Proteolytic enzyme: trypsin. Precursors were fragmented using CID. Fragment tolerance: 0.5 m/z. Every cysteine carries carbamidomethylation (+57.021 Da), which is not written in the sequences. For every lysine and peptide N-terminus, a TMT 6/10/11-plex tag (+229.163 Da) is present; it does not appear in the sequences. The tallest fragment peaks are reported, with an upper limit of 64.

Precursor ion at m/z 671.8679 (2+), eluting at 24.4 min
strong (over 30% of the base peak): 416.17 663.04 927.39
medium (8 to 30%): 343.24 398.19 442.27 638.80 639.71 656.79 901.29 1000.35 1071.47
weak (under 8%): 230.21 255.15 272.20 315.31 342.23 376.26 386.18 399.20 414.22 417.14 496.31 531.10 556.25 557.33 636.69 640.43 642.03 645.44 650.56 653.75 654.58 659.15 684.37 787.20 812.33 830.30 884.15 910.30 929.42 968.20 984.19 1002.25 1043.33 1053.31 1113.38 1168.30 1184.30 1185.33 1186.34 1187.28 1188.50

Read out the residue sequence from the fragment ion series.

Converting the precursor at m/z 671.8679 (2+) to neutral mass gives 1341.721 Da.

Beginning at water plus a proton (19.018), read the y ions from the C-terminus:
y2 272.20: +253.18 = possibly P + R
y4 416.17: +143.97 = possibly G + S
y5 531.10: +114.93 = D
y6 659.15: +128.05 = Q
y7 787.20: +128.05 = Q
y8 901.29: +114.09 = N
y9 1000.35: +99.06 = V
How far from the last y ion to MH+? 342.38 = L/I with the terminal +229.16

b ions in order from the N-terminus, measured from a proton (1.007):
b1 343.24: +342.23 = L/I with the terminal +229.16
b2 442.27: +99.03 = V
b3 556.25: +113.98 = N
b4 684.37: +128.12 = Q
b5 812.33: +127.96 = Q
b6 927.39: +115.06 = D
b8 1071.47: +144.08 = possibly G + S
Step from the last b ion to MH+ less water: 253.25 = possibly P + R

Putting the steps together: LVNQQD<144.08><253.18>. This is not a full sequence. Read L as L or I.

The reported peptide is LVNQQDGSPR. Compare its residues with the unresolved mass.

144.08 = GS (calculated 144.053)
253.18 = PR (calculated 253.154)
Its calculated mass is 1341.720 Da, and the precursor gives 1341.721.

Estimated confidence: confident
Annotation: 272.20: y2, 416.17: y4, 531.10: y5, 659.15: y6, 787.20: y7, 901.29: y8, 1000.35: y9, 343.24: b1, 442.27: b2, 556.25: b3, 684.37: b4, 812.33: b5, 927.39: b6, 1071.47: b8, 255.15: y2-NH3, 398.19: y4-H2O, 910.30: b6-NH3, 315.31: a1, 414.22: a2, 663.04: precursor-H2O++, 417.14: y4 isotope, 557.33: b3 isotope